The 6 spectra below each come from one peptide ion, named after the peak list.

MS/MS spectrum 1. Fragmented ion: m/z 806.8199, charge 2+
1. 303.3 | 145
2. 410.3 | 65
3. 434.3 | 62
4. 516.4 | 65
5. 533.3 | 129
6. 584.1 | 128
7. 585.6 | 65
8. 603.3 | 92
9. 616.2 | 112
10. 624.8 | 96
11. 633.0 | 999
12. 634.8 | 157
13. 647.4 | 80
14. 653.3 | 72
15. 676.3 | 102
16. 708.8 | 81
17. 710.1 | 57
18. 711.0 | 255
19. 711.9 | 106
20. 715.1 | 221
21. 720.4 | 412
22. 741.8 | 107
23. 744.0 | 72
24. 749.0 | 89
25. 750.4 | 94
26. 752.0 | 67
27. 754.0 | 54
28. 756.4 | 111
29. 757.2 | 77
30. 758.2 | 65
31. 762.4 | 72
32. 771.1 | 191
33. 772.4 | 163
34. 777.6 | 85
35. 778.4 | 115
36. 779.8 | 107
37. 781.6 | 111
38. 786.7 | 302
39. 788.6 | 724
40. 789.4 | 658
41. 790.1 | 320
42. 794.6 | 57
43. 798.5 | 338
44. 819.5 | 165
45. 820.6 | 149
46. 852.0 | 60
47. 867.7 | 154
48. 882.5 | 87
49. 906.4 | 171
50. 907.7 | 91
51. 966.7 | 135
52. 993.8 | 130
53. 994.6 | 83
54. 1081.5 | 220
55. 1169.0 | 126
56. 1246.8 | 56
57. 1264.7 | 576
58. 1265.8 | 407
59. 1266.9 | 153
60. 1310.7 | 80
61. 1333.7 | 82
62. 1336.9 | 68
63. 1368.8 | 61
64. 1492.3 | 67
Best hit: SSSSPSSSSGDGDGDGAR
Probability: 99%
PTMs: none | Precursor error: +0.5 ppm | Cleavages seen: 8 of 17 | Neutral mass: 1611.625 Da
Fragment matches:
1. 303.3 | 145 "y3"
2. 410.3 | 65 "y9^2"
3. 434.3 | 62 "unassigned"
4. 516.4 | 65 "b6-17"
5. 533.3 | 129 "b6"
6. 584.1 | 128 "unassigned"
7. 585.6 | 65 "unassigned"
8. 603.3 | 92 "unassigned"
9. 616.2 | 112 "unassigned"
10. 624.8 | 96 "unassigned"
11. 633.0 | 999 "y14^2"
12. 634.8 | 157 "unassigned"
13. 647.4 | 80 "y7"
14. 653.3 | 72 "unassigned"
15. 676.3 | 102 "y15^2"
16. 708.8 | 81 "unassigned"
17. 710.1 | 57 "unassigned"
18. 711.0 | 255 "unassigned"
19. 711.9 | 106 "unassigned"
20. 715.1 | 221 "unassigned"
21. 720.4 | 412 "unassigned"
22. 741.8 | 107 "unassigned"
23. 744.0 | 72 "unassigned"
24. 749.0 | 89 "unassigned"
25. 750.4 | 94 "unassigned"
26. 752.0 | 67 "unassigned"
27. 754.0 | 54 "unassigned"
28. 756.4 | 111 "unassigned"
29. 757.2 | 77 "unassigned"
30. 758.2 | 65 "unassigned"
31. 762.4 | 72 "y8"
32. 771.1 | 191 "unassigned"
33. 772.4 | 163 "unassigned"
34. 777.6 | 85 "unassigned"
35. 778.4 | 115 "unassigned"
36. 779.8 | 107 "unassigned"
37. 781.6 | 111 "unassigned"
38. 786.7 | 302 "unassigned"
39. 788.6 | 724 "unassigned"
40. 789.4 | 658 "unassigned"
41. 790.1 | 320 "unassigned"
42. 794.6 | 57 "b9"
43. 798.5 | 338 "unassigned"
44. 819.5 | 165 "y9"
45. 820.6 | 149 "unassigned"
46. 852.0 | 60 "unassigned"
47. 867.7 | 154 "unassigned"
48. 882.5 | 87 "unassigned"
49. 906.4 | 171 "y10"
50. 907.7 | 91 "unassigned"
51. 966.7 | 135 "b11"
52. 993.8 | 130 "unassigned"
53. 994.6 | 83 "unassigned"
54. 1081.5 | 220 "unassigned"
55. 1169.0 | 126 "unassigned"
56. 1246.8 | 56 "y14-18"
57. 1264.7 | 576 "y14"
58. 1265.8 | 407 "y14 iso1"
59. 1266.9 | 153 "unassigned"
60. 1310.7 | 80 "b15"
61. 1333.7 | 82 "y15-18"
62. 1336.9 | 68 "unassigned"
63. 1368.8 | 61 "unassigned"
64. 1492.3 | 67 "unassigned"

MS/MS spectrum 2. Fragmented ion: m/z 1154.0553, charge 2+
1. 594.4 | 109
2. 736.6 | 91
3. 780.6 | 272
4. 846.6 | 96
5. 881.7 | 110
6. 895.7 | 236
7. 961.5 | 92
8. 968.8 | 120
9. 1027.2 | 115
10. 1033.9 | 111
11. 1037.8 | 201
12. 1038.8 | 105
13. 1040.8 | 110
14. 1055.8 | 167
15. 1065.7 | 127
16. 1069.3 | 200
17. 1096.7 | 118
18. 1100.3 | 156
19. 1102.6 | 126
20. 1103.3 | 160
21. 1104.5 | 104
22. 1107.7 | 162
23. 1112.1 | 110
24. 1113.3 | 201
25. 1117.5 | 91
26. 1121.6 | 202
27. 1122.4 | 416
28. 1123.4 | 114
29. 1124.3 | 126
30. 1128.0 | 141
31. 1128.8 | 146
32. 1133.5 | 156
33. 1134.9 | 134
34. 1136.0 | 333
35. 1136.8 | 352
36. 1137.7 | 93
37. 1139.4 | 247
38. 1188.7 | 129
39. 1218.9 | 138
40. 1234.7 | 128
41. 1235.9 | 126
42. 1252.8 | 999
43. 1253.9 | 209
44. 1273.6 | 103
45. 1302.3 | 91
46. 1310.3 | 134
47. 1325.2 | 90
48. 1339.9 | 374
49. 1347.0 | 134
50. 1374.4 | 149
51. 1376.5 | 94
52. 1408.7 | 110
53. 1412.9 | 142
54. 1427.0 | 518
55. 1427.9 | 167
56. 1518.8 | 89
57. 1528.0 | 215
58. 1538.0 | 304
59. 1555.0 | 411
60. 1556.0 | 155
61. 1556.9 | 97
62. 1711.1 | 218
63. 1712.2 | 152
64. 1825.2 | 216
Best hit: GLAAGLNGVQSSPM[Oxidation]IDGEGFDGAK
Probability: 90%
PTMs: oxidation on M14 | Precursor error: +4.8 ppm | Cleavages seen: 9 of 23 | Neutral mass: 2306.096 Da
Fragment matches:
1. 594.4 | 109 "unassigned"
2. 736.6 | 91 "b9-17"
3. 780.6 | 272 "y8"
4. 846.6 | 96 "unassigned"
5. 881.7 | 110 "b10"
6. 895.7 | 236 "y9"
7. 961.5 | 92 "unassigned"
8. 968.8 | 120 "b11"
9. 1027.2 | 115 "unassigned"
10. 1033.9 | 111 "y21^2"
11. 1037.8 | 201 "b12-18"
12. 1038.8 | 105 "b12-18 iso1"
13. 1040.8 | 110 "unassigned"
14. 1055.8 | 167 "b12"
15. 1065.7 | 127 "unassigned"
16. 1069.3 | 200 "y22^2"
17. 1096.7 | 118 "unassigned"
18. 1100.3 | 156 "unassigned"
19. 1102.6 | 126 "unassigned"
20. 1103.3 | 160 "unassigned"
21. 1104.5 | 104 "unassigned"
22. 1107.7 | 162 "unassigned"
23. 1112.1 | 110 "unassigned"
24. 1113.3 | 201 "unassigned"
25. 1117.5 | 91 "unassigned"
26. 1121.6 | 202 "unassigned"
27. 1122.4 | 416 "unassigned"
28. 1123.4 | 114 "unassigned"
29. 1124.3 | 126 "unassigned"
30. 1128.0 | 141 "unassigned"
31. 1128.8 | 146 "unassigned"
32. 1133.5 | 156 "unassigned"
33. 1134.9 | 134 "b13-18"
34. 1136.0 | 333 "unassigned"
35. 1136.8 | 352 "unassigned"
36. 1137.7 | 93 "unassigned"
37. 1139.4 | 247 "unassigned"
38. 1188.7 | 129 "unassigned"
39. 1218.9 | 138 "unassigned"
40. 1234.7 | 128 "unassigned"
41. 1235.9 | 126 "unassigned"
42. 1252.8 | 999 "y12"
43. 1253.9 | 209 "y12 iso1"
44. 1273.6 | 103 "unassigned"
45. 1302.3 | 91 "unassigned"
46. 1310.3 | 134 "unassigned"
47. 1325.2 | 90 "unassigned"
48. 1339.9 | 374 "y13"
49. 1347.0 | 134 "unassigned"
50. 1374.4 | 149 "unassigned"
51. 1376.5 | 94 "unassigned"
52. 1408.7 | 110 "unassigned"
53. 1412.9 | 142 "b15"
54. 1427.0 | 518 "y14"
55. 1427.9 | 167 "y14 iso1"
56. 1518.8 | 89 "unassigned"
57. 1528.0 | 215 "b16"
58. 1538.0 | 304 "unassigned"
59. 1555.0 | 411 "y15"
60. 1556.0 | 155 "y15 iso1"
61. 1556.9 | 97 "unassigned"
62. 1711.1 | 218 "y17"
63. 1712.2 | 152 "y17 iso1"
64. 1825.2 | 216 "unassigned"

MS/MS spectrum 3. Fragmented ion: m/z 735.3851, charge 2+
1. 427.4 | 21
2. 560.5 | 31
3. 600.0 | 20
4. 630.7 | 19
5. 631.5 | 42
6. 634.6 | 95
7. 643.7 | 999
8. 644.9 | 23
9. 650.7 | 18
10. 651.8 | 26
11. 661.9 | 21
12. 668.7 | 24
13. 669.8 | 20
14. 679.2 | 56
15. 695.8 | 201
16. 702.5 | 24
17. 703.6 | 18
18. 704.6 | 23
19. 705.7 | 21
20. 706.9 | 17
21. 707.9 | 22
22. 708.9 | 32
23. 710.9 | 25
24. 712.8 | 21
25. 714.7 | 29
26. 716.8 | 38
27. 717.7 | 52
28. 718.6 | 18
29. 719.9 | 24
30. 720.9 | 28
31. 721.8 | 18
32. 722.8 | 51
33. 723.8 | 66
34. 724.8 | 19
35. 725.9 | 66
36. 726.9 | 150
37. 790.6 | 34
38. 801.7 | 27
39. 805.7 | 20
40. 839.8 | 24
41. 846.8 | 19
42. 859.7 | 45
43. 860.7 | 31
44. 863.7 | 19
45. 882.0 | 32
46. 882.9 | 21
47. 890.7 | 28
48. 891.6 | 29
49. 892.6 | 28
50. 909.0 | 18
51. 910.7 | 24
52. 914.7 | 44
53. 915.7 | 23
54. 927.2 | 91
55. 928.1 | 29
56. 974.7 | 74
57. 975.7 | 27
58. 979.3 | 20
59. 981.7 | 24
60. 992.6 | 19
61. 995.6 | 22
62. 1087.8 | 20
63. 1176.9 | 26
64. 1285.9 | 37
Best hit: LAPTLDEVAEHFK
Probability: 99%
PTMs: none | Precursor error: -0.4 ppm | Cleavages seen: 6 of 12 | Neutral mass: 1468.756 Da
Fragment matches:
1. 427.4 | 21 "unassigned"
2. 560.5 | 31 "y4"
3. 600.0 | 20 "unassigned"
4. 630.7 | 19 "unassigned"
5. 631.5 | 42 "y5"
6. 634.6 | 95 "y11-18^2"
7. 643.7 | 999 "y11^2"
8. 644.9 | 23 "unassigned"
9. 650.7 | 18 "unassigned"
10. 651.8 | 26 "unassigned"
11. 661.9 | 21 "unassigned"
12. 668.7 | 24 "unassigned"
13. 669.8 | 20 "unassigned"
14. 679.2 | 56 "unassigned"
15. 695.8 | 201 "unassigned"
16. 702.5 | 24 "unassigned"
17. 703.6 | 18 "unassigned"
18. 704.6 | 23 "unassigned"
19. 705.7 | 21 "unassigned"
20. 706.9 | 17 "unassigned"
21. 707.9 | 22 "unassigned"
22. 708.9 | 32 "unassigned"
23. 710.9 | 25 "unassigned"
24. 712.8 | 21 "unassigned"
25. 714.7 | 29 "unassigned"
26. 716.8 | 38 "unassigned"
27. 717.7 | 52 "unassigned"
28. 718.6 | 18 "unassigned"
29. 719.9 | 24 "unassigned"
30. 720.9 | 28 "unassigned"
31. 721.8 | 18 "unassigned"
32. 722.8 | 51 "unassigned"
33. 723.8 | 66 "unassigned"
34. 724.8 | 19 "unassigned"
35. 725.9 | 66 "unassigned"
36. 726.9 | 150 "parent-18^2"
37. 790.6 | 34 "unassigned"
38. 801.7 | 27 "unassigned"
39. 805.7 | 20 "unassigned"
40. 839.8 | 24 "b8"
41. 846.8 | 19 "unassigned"
42. 859.7 | 45 "y7"
43. 860.7 | 31 "y7 iso1"
44. 863.7 | 19 "unassigned"
45. 882.0 | 32 "unassigned"
46. 882.9 | 21 "unassigned"
47. 890.7 | 28 "unassigned"
48. 891.6 | 29 "unassigned"
49. 892.6 | 28 "unassigned"
50. 909.0 | 18 "unassigned"
51. 910.7 | 24 "b9"
52. 914.7 | 44 "unassigned"
53. 915.7 | 23 "unassigned"
54. 927.2 | 91 "unassigned"
55. 928.1 | 29 "unassigned"
56. 974.7 | 74 "y8"
57. 975.7 | 27 "y8 iso1"
58. 979.3 | 20 "unassigned"
59. 981.7 | 24 "unassigned"
60. 992.6 | 19 "unassigned"
61. 995.6 | 22 "unassigned"
62. 1087.8 | 20 "y9"
63. 1176.9 | 26 "unassigned"
64. 1285.9 | 37 "y11"

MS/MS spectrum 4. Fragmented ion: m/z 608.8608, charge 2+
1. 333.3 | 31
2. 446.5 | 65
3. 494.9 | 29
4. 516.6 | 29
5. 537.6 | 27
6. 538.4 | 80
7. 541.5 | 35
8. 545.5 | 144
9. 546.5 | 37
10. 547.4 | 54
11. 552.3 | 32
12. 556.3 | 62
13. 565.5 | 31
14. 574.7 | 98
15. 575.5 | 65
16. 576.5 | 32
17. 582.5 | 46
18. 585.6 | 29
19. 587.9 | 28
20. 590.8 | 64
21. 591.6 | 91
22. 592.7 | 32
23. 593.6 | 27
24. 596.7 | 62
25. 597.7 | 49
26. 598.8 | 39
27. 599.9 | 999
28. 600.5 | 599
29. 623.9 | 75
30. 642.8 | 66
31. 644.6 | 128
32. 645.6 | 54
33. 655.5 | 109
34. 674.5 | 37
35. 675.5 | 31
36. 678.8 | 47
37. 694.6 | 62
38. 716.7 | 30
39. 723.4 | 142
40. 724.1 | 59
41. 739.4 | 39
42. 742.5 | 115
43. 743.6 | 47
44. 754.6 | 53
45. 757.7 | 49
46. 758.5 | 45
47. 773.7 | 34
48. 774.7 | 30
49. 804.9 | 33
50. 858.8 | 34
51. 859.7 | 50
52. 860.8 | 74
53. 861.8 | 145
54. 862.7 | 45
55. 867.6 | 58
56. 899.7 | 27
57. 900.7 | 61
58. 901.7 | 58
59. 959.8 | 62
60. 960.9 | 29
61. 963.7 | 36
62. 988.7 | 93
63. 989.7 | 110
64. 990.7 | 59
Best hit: QETTLVVIVSK
Probability: 99%
PTMs: none | Precursor error: -0.3 ppm | Cleavages seen: 7 of 10 | Neutral mass: 1215.707 Da
Fragment matches:
1. 333.3 | 31 "y3"
2. 446.5 | 65 "y4"
3. 494.9 | 29 "unassigned"
4. 516.6 | 29 "unassigned"
5. 537.6 | 27 "unassigned"
6. 538.4 | 80 "unassigned"
7. 541.5 | 35 "unassigned"
8. 545.5 | 144 "y5"
9. 546.5 | 37 "y5 iso1"
10. 547.4 | 54 "unassigned"
11. 552.3 | 32 "unassigned"
12. 556.3 | 62 "b5-17"
13. 565.5 | 31 "unassigned"
14. 574.7 | 98 "unassigned"
15. 575.5 | 65 "unassigned"
16. 576.5 | 32 "unassigned"
17. 582.5 | 46 "unassigned"
18. 585.6 | 29 "unassigned"
19. 587.9 | 28 "unassigned"
20. 590.8 | 64 "unassigned"
21. 591.6 | 91 "unassigned"
22. 592.7 | 32 "unassigned"
23. 593.6 | 27 "unassigned"
24. 596.7 | 62 "unassigned"
25. 597.7 | 49 "unassigned"
26. 598.8 | 39 "unassigned"
27. 599.9 | 999 "parent-18^2"
28. 600.5 | 599 "unassigned"
29. 623.9 | 75 "unassigned"
30. 642.8 | 66 "unassigned"
31. 644.6 | 128 "y6"
32. 645.6 | 54 "y6 iso1"
33. 655.5 | 109 "b6-17"
34. 674.5 | 37 "unassigned"
35. 675.5 | 31 "unassigned"
36. 678.8 | 47 "unassigned"
37. 694.6 | 62 "unassigned"
38. 716.7 | 30 "unassigned"
39. 723.4 | 142 "unassigned"
40. 724.1 | 59 "unassigned"
41. 739.4 | 39 "unassigned"
42. 742.5 | 115 "unassigned"
43. 743.6 | 47 "unassigned"
44. 754.6 | 53 "b7-17"
45. 757.7 | 49 "y7"
46. 758.5 | 45 "unassigned"
47. 773.7 | 34 "unassigned"
48. 774.7 | 30 "unassigned"
49. 804.9 | 33 "unassigned"
50. 858.8 | 34 "y8"
51. 859.7 | 50 "unassigned"
52. 860.8 | 74 "unassigned"
53. 861.8 | 145 "unassigned"
54. 862.7 | 45 "unassigned"
55. 867.6 | 58 "b8-17"
56. 899.7 | 27 "unassigned"
57. 900.7 | 61 "unassigned"
58. 901.7 | 58 "unassigned"
59. 959.8 | 62 "y9"
60. 960.9 | 29 "y9 iso1"
61. 963.7 | 36 "unassigned"
62. 988.7 | 93 "unassigned"
63. 989.7 | 110 "unassigned"
64. 990.7 | 59 "unassigned"

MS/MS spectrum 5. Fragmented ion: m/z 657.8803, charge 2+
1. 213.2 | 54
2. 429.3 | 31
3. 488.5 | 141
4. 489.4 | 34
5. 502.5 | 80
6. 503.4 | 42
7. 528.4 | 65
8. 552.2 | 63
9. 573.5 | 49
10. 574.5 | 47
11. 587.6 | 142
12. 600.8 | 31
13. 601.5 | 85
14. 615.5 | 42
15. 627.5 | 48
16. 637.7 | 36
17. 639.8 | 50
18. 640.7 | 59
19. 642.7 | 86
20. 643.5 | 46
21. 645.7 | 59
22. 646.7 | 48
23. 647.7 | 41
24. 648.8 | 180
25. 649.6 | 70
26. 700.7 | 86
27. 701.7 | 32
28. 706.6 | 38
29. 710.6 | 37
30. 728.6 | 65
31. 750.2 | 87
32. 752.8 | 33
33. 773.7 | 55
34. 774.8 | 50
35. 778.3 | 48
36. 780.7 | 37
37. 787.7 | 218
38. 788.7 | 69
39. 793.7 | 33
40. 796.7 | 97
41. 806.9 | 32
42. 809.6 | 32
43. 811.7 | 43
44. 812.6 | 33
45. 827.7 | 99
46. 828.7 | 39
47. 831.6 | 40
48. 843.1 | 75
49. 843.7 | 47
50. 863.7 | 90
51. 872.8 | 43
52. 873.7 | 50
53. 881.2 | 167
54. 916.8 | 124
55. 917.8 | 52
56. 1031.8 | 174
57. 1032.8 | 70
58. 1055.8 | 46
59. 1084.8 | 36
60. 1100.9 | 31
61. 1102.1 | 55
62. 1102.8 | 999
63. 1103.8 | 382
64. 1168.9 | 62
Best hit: LVADESIVDIIK
Probability: 99%
PTMs: none | Precursor error: +1.4 ppm | Cleavages seen: 10 of 11 | Neutral mass: 1313.746 Da
Fragment matches:
1. 213.2 | 54 "unassigned"
2. 429.3 | 31 "unassigned"
3. 488.5 | 141 "y4"
4. 489.4 | 34 "y4 iso1"
5. 502.5 | 80 "unassigned"
6. 503.4 | 42 "unassigned"
7. 528.4 | 65 "b5"
8. 552.2 | 63 "unassigned"
9. 573.5 | 49 "unassigned"
10. 574.5 | 47 "unassigned"
11. 587.6 | 142 "y5"
12. 600.8 | 31 "unassigned"
13. 601.5 | 85 "y11^2"
14. 615.5 | 42 "b6"
15. 627.5 | 48 "unassigned"
16. 637.7 | 36 "unassigned"
17. 639.8 | 50 "unassigned"
18. 640.7 | 59 "unassigned"
19. 642.7 | 86 "unassigned"
20. 643.5 | 46 "unassigned"
21. 645.7 | 59 "unassigned"
22. 646.7 | 48 "unassigned"
23. 647.7 | 41 "unassigned"
24. 648.8 | 180 "unassigned"
25. 649.6 | 70 "unassigned"
26. 700.7 | 86 "y6"
27. 701.7 | 32 "y6 iso1"
28. 706.6 | 38 "unassigned"
29. 710.6 | 37 "b7-18"
30. 728.6 | 65 "b7"
31. 750.2 | 87 "unassigned"
32. 752.8 | 33 "unassigned"
33. 773.7 | 55 "unassigned"
34. 774.8 | 50 "unassigned"
35. 778.3 | 48 "unassigned"
36. 780.7 | 37 "unassigned"
37. 787.7 | 218 "y7"
38. 788.7 | 69 "y7 iso1"
39. 793.7 | 33 "unassigned"
40. 796.7 | 97 "unassigned"
41. 806.9 | 32 "unassigned"
42. 809.6 | 32 "b8-18"
43. 811.7 | 43 "unassigned"
44. 812.6 | 33 "unassigned"
45. 827.7 | 99 "b8"
46. 828.7 | 39 "b8 iso1"
47. 831.6 | 40 "unassigned"
48. 843.1 | 75 "unassigned"
49. 843.7 | 47 "unassigned"
50. 863.7 | 90 "unassigned"
51. 872.8 | 43 "unassigned"
52. 873.7 | 50 "unassigned"
53. 881.2 | 167 "unassigned"
54. 916.8 | 124 "y8"
55. 917.8 | 52 "y8 iso1"
56. 1031.8 | 174 "y9"
57. 1032.8 | 70 "y9 iso1"
58. 1055.8 | 46 "b10"
59. 1084.8 | 36 "y10-18"
60. 1100.9 | 31 "unassigned"
61. 1102.1 | 55 "unassigned"
62. 1102.8 | 999 "y10"
63. 1103.8 | 382 "y10 iso1"
64. 1168.9 | 62 "b11"

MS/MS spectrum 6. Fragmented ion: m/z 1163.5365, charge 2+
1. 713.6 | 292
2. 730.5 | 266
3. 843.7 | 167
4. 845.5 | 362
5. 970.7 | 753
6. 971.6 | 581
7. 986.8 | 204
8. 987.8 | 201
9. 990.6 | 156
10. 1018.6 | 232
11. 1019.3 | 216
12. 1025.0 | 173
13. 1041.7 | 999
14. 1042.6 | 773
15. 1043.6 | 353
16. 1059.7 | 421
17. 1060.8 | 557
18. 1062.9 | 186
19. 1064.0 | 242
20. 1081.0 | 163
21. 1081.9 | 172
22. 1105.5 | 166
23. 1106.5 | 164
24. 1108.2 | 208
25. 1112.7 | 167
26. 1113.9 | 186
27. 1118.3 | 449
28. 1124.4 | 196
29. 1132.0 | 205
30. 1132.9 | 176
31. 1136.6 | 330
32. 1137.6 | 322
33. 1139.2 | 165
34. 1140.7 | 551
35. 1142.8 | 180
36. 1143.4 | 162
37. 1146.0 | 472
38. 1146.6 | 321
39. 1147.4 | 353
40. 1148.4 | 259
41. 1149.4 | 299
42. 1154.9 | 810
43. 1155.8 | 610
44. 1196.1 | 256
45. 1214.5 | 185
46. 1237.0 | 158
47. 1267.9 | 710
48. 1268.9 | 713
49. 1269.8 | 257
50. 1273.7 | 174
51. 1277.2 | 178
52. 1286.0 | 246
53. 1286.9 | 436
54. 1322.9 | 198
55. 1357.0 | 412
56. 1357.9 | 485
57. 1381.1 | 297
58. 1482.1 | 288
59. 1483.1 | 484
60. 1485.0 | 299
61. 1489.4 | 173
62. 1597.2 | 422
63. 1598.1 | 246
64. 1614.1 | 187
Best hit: YQDEGHDTIILAGAEYGSGSSR
Probability: 90%
PTMs: none | Precursor error: +3.2 ppm | Cleavages seen: 8 of 21 | Neutral mass: 2325.058 Da
Fragment matches:
1. 713.6 | 292 "y7"
2. 730.5 | 266 "b6"
3. 843.7 | 167 "unassigned"
4. 845.5 | 362 "b7"
5. 970.7 | 753 "y10"
6. 971.6 | 581 "y10 iso1"
7. 986.8 | 204 "unassigned"
8. 987.8 | 201 "unassigned"
9. 990.6 | 156 "unassigned"
10. 1018.6 | 232 "unassigned"
11. 1019.3 | 216 "unassigned"
12. 1025.0 | 173 "unassigned"
13. 1041.7 | 999 "y11"
14. 1042.6 | 773 "y11 iso1"
15. 1043.6 | 353 "unassigned"
16. 1059.7 | 421 "b9"
17. 1060.8 | 557 "unassigned"
18. 1062.9 | 186 "unassigned"
19. 1064.0 | 242 "unassigned"
20. 1081.0 | 163 "unassigned"
21. 1081.9 | 172 "unassigned"
22. 1105.5 | 166 "unassigned"
23. 1106.5 | 164 "unassigned"
24. 1108.2 | 208 "unassigned"
25. 1112.7 | 167 "unassigned"
26. 1113.9 | 186 "unassigned"
27. 1118.3 | 449 "unassigned"
28. 1124.4 | 196 "unassigned"
29. 1132.0 | 205 "unassigned"
30. 1132.9 | 176 "unassigned"
31. 1136.6 | 330 "unassigned"
32. 1137.6 | 322 "unassigned"
33. 1139.2 | 165 "unassigned"
34. 1140.7 | 551 "unassigned"
35. 1142.8 | 180 "unassigned"
36. 1143.4 | 162 "unassigned"
37. 1146.0 | 472 "unassigned"
38. 1146.6 | 321 "unassigned"
39. 1147.4 | 353 "unassigned"
40. 1148.4 | 259 "unassigned"
41. 1149.4 | 299 "unassigned"
42. 1154.9 | 810 "unassigned"
43. 1155.8 | 610 "unassigned"
44. 1196.1 | 256 "unassigned"
45. 1214.5 | 185 "unassigned"
46. 1237.0 | 158 "unassigned"
47. 1267.9 | 710 "y13"
48. 1268.9 | 713 "unassigned"
49. 1269.8 | 257 "unassigned"
50. 1273.7 | 174 "unassigned"
51. 1277.2 | 178 "unassigned"
52. 1286.0 | 246 "b11"
53. 1286.9 | 436 "unassigned"
54. 1322.9 | 198 "unassigned"
55. 1357.0 | 412 "b12"
56. 1357.9 | 485 "unassigned"
57. 1381.1 | 297 "y14"
58. 1482.1 | 288 "y15"
59. 1483.1 | 484 "unassigned"
60. 1485.0 | 299 "b14"
61. 1489.4 | 173 "unassigned"
62. 1597.2 | 422 "y16"
63. 1598.1 | 246 "y16 iso1"
64. 1614.1 | 187 "b15"

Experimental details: Organism: Selaginella moellendorffii. Co-fractionation mass spectrometry of a native protein extract from the spike moss Selaginella moellendorffii to discover conserved protein complexes. One extract from green tissue was separated by size exclusion chromatography and by a triple-column ion exchange series, and each fraction was analysed by LC-MS/MS. Cleaved with trypsin. Source instrument: Orbitrap Fusion Lumos. The fragment scans are low resolution (about ±0.5 m/z).